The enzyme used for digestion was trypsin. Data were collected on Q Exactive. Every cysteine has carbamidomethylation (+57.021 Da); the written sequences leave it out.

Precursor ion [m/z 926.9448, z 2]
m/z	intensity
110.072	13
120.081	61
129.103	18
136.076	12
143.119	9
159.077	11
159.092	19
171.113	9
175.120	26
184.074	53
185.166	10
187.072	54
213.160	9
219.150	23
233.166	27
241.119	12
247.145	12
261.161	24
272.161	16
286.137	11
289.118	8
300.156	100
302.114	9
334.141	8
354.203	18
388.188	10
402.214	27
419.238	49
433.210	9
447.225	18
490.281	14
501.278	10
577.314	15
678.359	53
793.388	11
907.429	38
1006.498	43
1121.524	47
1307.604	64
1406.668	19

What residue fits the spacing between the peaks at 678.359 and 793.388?
The residue mass of aspartate (D) is 115.027, which matches the gap of 115.029.

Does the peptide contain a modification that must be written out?
Negative.

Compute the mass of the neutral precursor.
Applying (m/z − 1.00728) × 2 yields 1851.875 Da.

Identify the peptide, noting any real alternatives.
GELFVWDVNDTSAPFR (0.99)

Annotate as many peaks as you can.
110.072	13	n/a
120.081	61	immonium F
129.103	18	n/a
136.076	12	n/a
143.119	9	n/a
159.077	11	a2
159.092	19	immonium W
171.113	9	n/a
175.120	26	y1
184.074	53	n/a
185.166	10	n/a
187.072	54	b2
213.160	9	n/a
219.150	23	int(FV-CO)
233.166	27	int(LF-CO)
241.119	12	n/a
247.145	12	int(FV)
261.161	24	int(LF)
272.161	16	a3
286.137	11	n/a
289.118	8	n/a
300.156	100	b3
302.114	9	int(WD)
334.141	8	n/a
354.203	18	n/a
388.188	10	n/a
402.214	27	y3-NH3
419.238	49	y3
433.210	9	n/a
447.225	18	b4
490.281	14	y4
501.278	10	n/a
577.314	15	y5
678.359	53	y6
793.388	11	y7
907.429	38	y8
1006.498	43	y9
1121.524	47	y10
1307.604	64	y11
1406.668	19	y12

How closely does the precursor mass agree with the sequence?
Using the theoretical m/z of 926.9469, one obtains an error of -2.2 ppm.

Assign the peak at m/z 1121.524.
Assignment for m/z 1121.524: y10, i.e. the last 10 residues (DVNDTSAPFR), charge 1+.

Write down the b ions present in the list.
b2, b3 and b4.